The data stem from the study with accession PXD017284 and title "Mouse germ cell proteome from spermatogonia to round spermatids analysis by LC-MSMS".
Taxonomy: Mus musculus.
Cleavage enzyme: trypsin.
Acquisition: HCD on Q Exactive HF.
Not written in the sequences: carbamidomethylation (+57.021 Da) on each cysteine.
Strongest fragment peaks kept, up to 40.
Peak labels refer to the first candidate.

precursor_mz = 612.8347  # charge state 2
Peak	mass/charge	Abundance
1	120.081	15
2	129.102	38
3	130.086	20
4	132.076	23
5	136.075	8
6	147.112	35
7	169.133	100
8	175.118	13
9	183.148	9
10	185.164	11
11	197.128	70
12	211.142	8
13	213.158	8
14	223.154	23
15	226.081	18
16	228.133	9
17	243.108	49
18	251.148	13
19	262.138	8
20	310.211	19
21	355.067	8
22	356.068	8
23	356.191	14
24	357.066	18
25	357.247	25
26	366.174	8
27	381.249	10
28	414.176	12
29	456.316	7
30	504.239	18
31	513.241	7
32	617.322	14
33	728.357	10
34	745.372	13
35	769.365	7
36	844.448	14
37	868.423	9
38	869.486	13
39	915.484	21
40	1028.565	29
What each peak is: 147.112 is y(1)+ +K, 357.247 is y(3)+ +PL, 456.316 is y(4)+ +V, 869.486 is y(7)+ +FHE, 243.108 is b(2)+ +NQ, 356.191 is b(3)+ +I, 769.365 is b(6)+ +FHE, 868.423 is b(7)+ +V, 129.102 is y(1)-H2O+, 130.086 is y(1)-NH3+, 226.081 is b(2)-NH3+, 310.211 is int VPL, 366.174 is int HEV, 414.176 is int FHE, 513.241 is int FHEV, 120.081 is imm(F)
Call: NQIFHEVPLK (high, 99%)
Error: -9.3 ppm
Protein: Little elongation complex subunit 2 (Ice2, Q3UZ18)
Taxon: Mus musculus
Residues whose order the peaks leave open: N1-Q2, F4-E6, P8-L9